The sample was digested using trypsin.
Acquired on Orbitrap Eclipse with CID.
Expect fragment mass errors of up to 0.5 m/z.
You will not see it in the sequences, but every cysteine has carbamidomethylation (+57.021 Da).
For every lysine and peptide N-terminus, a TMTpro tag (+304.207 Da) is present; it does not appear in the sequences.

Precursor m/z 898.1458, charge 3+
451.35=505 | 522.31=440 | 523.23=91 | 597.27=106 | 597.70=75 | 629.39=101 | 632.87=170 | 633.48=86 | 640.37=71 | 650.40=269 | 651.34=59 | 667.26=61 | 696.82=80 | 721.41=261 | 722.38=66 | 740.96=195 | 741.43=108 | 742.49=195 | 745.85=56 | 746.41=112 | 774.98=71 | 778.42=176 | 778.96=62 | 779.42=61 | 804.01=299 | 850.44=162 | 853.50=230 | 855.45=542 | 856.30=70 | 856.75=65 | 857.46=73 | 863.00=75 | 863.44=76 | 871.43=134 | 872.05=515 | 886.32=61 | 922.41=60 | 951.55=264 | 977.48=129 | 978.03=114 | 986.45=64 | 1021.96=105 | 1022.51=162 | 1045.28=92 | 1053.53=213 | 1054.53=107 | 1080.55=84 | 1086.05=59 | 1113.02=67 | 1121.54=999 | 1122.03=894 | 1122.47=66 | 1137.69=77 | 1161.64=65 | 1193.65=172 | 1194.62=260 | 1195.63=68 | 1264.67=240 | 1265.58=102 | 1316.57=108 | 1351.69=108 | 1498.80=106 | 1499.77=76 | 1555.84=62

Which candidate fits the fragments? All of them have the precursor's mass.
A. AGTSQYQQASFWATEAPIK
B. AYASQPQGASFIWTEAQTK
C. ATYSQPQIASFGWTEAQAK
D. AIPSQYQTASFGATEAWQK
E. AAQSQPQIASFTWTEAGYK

ATYSQPQIASFGWTEAQAK, labeled C. A count of matched b and y ions gives 2 for A, 5 for B, 18 for C, 11 for D and 4 for E.

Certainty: 0.99
Fragment matches:
- 451.35: y1
- 522.31: y2
- 523.23: y2 isotope
- 632.87: b9^2
- 640.37: b3
- 650.40: y3
- 651.34: y3 isotope
- 667.26: b10-18^2
- 721.41: y4
- 722.38: y4 isotope
- 740.96: b11-18^2
- 778.42: b12^2
- 850.44: y5
- 855.45: b5
- 856.30: b5 isotope
- 871.43: b13^2 or y13^2
- 922.41: b14^2
- 951.55: y6
- 977.48: b15-18^2
- 986.45: b15^2
- 1021.96: b16^2
- 1080.55: b7
- 1086.05: b17^2
- 1121.54: b18^2
- 1137.69: y7
- 1193.65: b8
- 1194.62: y8
- 1195.63: y8 isotope
- 1264.67: b9
- 1265.58: b9 isotope
- 1351.69: b10
- 1498.80: b11
- 1555.84: b12